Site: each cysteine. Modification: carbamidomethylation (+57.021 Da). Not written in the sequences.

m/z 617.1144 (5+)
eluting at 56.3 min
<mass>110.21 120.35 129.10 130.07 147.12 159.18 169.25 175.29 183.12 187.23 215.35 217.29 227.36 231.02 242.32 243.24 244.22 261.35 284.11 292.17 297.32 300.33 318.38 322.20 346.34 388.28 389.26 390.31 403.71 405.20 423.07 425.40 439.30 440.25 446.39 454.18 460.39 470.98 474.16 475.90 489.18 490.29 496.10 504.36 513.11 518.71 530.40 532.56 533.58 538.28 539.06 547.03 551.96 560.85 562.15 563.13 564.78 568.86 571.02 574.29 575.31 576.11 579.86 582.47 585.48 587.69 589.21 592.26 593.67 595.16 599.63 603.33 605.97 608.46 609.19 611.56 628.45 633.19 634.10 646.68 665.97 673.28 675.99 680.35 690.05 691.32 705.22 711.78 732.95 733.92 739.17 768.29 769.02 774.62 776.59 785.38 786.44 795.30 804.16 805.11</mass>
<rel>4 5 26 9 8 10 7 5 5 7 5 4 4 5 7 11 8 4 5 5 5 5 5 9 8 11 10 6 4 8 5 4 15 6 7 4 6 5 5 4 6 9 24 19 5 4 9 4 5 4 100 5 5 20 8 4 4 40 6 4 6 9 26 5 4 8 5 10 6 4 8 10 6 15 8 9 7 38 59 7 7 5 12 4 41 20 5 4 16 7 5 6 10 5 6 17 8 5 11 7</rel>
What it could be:
- NRPSHVWLCDLPAASLNDHLPQHTFR 99%
Mods: only the fixed ones; Calculated monoisotopic mass: 3080.5151 Da; Precursor mass error: +6.6 ppm; Intensity explained: 26%; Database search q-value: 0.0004; Protein: Geranylgeranyl transferase type-2 subunit alpha (Rabggta, Q9JHK4); Location: 294-319; Protein's organism: Mus musculus
Fragment ions: {"immonium W": 159.18, "a2": 243.24, "y2": 322.20, "b6^2+": 346.34, "b7^2+": 439.30, "y15^3+": 568.86, "b9^2+ or y9^2+": 576.11, "b5": 592.26, "b10^2+ or y10^2+": 633.19, "b11^2+": 690.05, "b6": 691.32, "y12^2+": 732.95, "y6": 785.38, "y6 iso1": 786.44, "y14^2+": 804.16}

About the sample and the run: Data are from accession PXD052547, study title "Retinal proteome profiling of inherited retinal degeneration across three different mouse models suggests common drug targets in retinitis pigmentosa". Organism(s): Mus musculus. Digestion protease: trypsin. The peptide ions were fragmented by HCD; the mass spectrometer was Orbitrap Fusion Lumos. Expect fragment mass errors of up to 0.5 m/z.